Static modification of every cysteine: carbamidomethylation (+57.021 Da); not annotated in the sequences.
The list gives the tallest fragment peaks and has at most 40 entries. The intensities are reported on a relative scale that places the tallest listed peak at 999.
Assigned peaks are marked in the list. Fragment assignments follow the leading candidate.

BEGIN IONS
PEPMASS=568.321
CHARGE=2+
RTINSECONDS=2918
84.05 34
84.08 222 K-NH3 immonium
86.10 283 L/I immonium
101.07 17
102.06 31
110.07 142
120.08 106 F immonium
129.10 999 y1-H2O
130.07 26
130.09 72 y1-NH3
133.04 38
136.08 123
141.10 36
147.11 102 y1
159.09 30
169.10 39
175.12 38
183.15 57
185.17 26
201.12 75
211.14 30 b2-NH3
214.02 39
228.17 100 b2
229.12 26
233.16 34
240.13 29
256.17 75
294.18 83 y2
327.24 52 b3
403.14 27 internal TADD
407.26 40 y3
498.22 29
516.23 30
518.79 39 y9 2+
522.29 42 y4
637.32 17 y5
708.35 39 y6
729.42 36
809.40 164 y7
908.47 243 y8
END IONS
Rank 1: VKVTADDLFK - secure
Mods: none; Molecular formula: C52H86N12O16; Theoretical neutral mass: 1134.6285 Da; Bond coverage: 9 of 9; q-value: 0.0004; Neutral mass: 1134.627 Da; Residues whose order the peaks leave open: none

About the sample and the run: The material is from Dreissena polymorpha. Protease: trypsin. The instrument in this experiment was Q Exactive HF.